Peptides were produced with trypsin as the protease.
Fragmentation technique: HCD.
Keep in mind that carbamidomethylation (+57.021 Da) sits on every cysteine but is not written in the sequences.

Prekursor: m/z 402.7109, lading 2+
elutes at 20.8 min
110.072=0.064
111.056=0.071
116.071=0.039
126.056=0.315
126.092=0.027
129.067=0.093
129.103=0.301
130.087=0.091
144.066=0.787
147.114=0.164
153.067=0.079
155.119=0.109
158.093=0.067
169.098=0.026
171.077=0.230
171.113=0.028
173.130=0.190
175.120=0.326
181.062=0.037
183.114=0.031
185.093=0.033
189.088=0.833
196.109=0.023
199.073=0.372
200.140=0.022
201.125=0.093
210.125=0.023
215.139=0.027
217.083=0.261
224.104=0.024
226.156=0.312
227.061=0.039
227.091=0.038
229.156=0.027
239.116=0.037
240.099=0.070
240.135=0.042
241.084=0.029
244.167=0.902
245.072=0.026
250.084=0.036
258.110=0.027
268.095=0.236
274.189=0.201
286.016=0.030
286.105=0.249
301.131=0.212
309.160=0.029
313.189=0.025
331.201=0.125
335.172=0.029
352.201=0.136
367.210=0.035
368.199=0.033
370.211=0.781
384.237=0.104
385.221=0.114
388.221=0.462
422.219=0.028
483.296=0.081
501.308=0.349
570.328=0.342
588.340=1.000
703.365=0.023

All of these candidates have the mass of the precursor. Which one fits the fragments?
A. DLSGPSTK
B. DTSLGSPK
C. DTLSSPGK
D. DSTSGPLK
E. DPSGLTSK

Candidate B: DTSLGSPK. The matched b and y ions number 1 for A, 7 for B, 4 for C, 2 for D and 1 for E.

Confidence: 99%
Peak annotations:
y(1)-H2O 129.103
y(1)-NH3 130.087
y(1) 147.114
LG internal 171.113
SL-CO internal 173.130
SL-H2O internal 183.114
SP internal 185.093
a(2) 189.088
b(2)-H2O 199.073
SL internal 201.125
b(2) 217.083
y(2)-H2O 226.156
y(2) 244.167
b(3)-H2O 286.105
y(3)-H2O 313.189
y(3) 331.201
y(4)-H2O 370.211
y(4) 388.221
y(5)-H2O 483.296
y(5) 501.308
y(6)-H2O 570.328
y(6) 588.340